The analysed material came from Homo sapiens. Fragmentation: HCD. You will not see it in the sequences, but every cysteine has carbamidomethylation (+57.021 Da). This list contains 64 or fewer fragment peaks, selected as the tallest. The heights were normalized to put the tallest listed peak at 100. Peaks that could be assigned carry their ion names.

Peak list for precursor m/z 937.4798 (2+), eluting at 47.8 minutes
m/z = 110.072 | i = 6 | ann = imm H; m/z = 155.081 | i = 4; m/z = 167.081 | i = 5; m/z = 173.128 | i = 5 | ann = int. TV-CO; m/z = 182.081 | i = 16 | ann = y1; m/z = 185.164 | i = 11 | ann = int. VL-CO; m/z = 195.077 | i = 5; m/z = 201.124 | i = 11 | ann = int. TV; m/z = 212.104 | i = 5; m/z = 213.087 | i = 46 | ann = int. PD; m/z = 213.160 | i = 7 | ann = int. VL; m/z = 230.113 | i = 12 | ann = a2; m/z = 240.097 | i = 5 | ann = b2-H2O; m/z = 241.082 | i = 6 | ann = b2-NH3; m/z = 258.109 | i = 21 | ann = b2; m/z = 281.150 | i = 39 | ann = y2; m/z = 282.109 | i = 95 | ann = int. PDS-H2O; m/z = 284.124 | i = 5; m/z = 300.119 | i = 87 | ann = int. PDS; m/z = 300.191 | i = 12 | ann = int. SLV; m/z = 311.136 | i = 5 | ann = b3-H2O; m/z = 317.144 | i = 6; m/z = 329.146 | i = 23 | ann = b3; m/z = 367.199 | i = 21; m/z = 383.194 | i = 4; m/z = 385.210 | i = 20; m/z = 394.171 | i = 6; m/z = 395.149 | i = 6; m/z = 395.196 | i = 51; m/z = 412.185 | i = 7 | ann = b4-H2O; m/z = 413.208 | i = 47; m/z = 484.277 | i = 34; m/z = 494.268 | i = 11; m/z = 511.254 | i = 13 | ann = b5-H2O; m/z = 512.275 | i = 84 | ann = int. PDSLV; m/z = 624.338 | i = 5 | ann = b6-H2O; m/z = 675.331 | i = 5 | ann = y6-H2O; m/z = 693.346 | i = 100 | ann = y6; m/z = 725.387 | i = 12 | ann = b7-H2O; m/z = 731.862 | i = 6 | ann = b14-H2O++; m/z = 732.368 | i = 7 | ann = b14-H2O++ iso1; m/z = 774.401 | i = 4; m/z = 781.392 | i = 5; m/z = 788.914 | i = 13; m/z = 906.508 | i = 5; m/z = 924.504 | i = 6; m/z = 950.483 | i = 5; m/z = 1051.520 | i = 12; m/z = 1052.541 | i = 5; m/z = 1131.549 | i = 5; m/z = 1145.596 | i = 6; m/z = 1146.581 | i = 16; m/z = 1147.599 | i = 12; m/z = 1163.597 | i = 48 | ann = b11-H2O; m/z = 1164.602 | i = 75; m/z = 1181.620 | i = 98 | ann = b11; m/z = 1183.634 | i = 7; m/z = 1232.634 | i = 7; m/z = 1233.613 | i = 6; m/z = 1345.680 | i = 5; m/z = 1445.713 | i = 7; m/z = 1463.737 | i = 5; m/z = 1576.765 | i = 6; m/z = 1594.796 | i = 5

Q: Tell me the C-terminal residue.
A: Y = tyrosine.

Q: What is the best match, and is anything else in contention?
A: QEATVLTSHTLPDSLVY (0.99)

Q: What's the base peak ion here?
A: m/z 693.346 is y6: the last 6 residues (PDSLVY), charge 1+.

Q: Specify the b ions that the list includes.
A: b2, b3 and b11.